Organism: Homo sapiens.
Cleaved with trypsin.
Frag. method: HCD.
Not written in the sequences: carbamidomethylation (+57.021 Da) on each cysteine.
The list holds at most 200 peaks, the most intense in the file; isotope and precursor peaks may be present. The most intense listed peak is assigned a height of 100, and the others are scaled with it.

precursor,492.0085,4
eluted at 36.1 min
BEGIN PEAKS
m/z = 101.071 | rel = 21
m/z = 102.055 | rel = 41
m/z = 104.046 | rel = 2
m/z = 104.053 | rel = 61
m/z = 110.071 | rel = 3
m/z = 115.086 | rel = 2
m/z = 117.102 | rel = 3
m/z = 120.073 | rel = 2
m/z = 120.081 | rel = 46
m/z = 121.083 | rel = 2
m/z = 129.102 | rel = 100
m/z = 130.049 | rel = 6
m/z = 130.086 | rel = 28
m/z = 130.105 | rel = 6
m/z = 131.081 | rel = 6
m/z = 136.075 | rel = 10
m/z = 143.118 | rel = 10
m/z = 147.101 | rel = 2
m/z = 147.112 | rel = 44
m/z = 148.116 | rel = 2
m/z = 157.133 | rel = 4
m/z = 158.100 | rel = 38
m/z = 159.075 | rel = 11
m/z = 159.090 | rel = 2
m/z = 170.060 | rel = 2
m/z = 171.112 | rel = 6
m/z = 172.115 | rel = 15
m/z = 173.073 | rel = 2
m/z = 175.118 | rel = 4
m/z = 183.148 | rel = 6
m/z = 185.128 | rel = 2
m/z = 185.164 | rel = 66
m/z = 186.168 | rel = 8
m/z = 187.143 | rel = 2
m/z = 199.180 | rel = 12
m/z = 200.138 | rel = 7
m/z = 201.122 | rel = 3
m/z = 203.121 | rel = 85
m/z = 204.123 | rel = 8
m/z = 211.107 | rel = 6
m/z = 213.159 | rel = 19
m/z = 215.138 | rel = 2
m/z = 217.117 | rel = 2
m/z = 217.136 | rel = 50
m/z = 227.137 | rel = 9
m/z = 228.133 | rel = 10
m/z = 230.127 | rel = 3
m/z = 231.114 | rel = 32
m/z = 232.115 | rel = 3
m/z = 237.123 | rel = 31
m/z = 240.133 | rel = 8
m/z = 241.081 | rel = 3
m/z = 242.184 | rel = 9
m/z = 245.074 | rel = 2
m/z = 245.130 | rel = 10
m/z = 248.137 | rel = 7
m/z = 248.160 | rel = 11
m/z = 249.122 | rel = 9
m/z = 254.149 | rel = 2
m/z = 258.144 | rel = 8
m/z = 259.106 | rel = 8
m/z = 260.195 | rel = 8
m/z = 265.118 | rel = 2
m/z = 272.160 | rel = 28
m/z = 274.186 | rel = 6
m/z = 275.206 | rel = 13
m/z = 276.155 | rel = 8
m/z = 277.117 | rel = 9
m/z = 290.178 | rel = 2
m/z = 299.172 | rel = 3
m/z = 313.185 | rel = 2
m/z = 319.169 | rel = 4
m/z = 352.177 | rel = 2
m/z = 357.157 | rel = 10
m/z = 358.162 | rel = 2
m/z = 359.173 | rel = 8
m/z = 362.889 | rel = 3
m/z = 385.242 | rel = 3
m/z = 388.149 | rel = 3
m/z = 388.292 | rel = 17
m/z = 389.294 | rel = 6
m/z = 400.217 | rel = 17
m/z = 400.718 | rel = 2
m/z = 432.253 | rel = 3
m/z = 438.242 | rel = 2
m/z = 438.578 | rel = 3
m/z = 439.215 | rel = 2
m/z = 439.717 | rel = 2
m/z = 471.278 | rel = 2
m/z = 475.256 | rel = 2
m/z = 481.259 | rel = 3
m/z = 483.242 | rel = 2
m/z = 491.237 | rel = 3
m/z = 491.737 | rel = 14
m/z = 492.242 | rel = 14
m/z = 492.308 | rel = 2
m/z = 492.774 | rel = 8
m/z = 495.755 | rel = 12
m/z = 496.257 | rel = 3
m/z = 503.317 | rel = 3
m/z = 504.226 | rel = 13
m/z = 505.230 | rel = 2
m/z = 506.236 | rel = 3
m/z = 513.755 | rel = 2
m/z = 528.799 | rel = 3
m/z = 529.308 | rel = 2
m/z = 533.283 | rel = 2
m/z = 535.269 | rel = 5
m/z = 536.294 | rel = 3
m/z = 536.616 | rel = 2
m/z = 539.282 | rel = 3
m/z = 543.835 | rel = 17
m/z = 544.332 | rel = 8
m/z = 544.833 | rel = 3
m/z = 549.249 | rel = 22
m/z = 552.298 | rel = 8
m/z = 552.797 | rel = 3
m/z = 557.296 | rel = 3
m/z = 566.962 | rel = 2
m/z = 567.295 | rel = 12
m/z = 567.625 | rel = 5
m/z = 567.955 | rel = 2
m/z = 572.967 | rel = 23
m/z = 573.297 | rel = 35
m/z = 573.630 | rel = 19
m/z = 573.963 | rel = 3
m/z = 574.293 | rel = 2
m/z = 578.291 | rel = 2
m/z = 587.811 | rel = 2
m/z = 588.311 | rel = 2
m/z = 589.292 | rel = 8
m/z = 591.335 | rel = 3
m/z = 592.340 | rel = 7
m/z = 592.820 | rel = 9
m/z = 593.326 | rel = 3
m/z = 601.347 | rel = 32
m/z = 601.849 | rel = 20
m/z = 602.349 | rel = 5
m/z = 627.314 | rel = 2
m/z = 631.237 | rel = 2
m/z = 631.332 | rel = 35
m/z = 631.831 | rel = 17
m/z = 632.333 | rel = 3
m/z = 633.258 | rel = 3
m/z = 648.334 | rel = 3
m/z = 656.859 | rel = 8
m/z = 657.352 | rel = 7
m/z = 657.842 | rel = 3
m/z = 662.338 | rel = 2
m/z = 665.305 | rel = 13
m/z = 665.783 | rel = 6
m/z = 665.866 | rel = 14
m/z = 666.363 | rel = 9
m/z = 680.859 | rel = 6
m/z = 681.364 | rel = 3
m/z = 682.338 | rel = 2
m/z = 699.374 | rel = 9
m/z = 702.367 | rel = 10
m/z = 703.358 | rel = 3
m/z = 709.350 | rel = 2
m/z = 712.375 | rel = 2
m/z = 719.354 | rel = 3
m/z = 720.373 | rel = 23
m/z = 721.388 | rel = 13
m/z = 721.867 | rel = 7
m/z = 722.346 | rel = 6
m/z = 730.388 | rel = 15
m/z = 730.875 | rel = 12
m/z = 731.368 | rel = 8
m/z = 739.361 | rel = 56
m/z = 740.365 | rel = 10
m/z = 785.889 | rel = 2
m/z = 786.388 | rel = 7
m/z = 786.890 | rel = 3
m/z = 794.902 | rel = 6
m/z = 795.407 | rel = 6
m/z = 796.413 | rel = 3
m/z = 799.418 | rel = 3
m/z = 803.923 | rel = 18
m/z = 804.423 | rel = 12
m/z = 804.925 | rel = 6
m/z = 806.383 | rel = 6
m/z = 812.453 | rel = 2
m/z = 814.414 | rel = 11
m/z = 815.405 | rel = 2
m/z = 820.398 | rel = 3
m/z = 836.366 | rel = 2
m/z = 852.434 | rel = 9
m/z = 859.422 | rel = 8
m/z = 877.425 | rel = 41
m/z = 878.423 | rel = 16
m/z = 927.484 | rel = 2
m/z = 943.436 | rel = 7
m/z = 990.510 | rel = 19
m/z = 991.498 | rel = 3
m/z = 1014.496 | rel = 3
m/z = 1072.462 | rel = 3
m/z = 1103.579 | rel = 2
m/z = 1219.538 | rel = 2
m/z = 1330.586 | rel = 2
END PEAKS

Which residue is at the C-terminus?
Lysine (K).

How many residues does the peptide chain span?
16 residues.

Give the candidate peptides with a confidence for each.
MVQFEEN(deam)GRKEIDIKK [99%]

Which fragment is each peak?
101.07 is immonium Q, 102.06 is immonium E, 104.05 is immonium M, 120.08 is immonium F, 121.08 is immonium F 13C, 129.10 is y1-H2O, 130.09 is y1-NH3, 130.11 is y1-H2O 13C, 147.11 is y1, 148.12 is y1 13C, 203.12 is a2, 204.12 is a2 13C, 231.11 is b2, 232.12 is b2 13C, 275.21 is y2, 358.16 is int(EID), 359.17 is b3, 362.89 is y9+++, 388.29 is y3, 389.29 is y3 13C, 503.32 is y4, 506.24 is b4, 543.84 is y9++, 544.33 is y9++ 13C, 544.83 is y9++ 13C2, 592.34 is y10-H2O++, 601.35 is y10++, 601.85 is y10++ 13C, 602.35 is y10++ 13C2, 656.86 is y11-H2O++, 657.35 is y11-NH3++, 665.87 is y11++, 666.36 is y11++ 13C, 721.39 is y12-H2O++, 721.87 is y12-NH3++, 730.39 is y12++, 803.92 is y13++, 804.42 is y13++ 13C, 804.93 is y13++ 13C2

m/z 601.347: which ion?
The signal at m/z 601.347 corresponds to y10++, namely the last 10 residues (NGRKEIDIKK), charge 2+.